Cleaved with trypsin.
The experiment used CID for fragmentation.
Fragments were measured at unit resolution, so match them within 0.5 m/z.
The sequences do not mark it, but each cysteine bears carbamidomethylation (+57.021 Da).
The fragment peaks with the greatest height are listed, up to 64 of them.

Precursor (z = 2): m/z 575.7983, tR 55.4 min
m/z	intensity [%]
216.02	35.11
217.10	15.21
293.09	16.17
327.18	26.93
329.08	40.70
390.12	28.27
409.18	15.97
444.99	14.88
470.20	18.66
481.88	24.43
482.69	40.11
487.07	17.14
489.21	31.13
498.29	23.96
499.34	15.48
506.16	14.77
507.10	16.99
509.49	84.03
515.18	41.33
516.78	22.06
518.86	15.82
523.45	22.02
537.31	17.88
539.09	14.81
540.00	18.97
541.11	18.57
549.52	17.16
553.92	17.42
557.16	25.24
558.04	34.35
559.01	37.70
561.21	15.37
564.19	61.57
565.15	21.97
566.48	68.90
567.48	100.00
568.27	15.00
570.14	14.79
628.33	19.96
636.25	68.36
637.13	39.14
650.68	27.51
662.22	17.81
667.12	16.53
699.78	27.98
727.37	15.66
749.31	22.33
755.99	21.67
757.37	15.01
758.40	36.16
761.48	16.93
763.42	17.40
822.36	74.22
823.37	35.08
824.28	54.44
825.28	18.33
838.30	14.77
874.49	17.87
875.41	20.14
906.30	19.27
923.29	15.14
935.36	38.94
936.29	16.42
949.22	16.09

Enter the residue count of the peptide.
Number of residues: 10.

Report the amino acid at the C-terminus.
Lysine, i.e. K.

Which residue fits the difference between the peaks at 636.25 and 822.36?
The step is 186.11; tryptophan (W) has residue mass 186.08 and matches it.

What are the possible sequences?
TNLWFVGEGK
Certainty: strong
Other candidates: TNLWFIGDGK (very weak)
Different peptides fit this precursor.

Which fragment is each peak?
y4 = 390.12, y5 = 489.21, y6 = 636.25, y7 = 822.36, y8 = 935.36, b2 = 216.02, b3 = 329.08, b4 = 515.18, b5 = 662.22, p-H2O(2+) = 566.48, y7 M+1 = 823.37, y8 M+1 = 936.29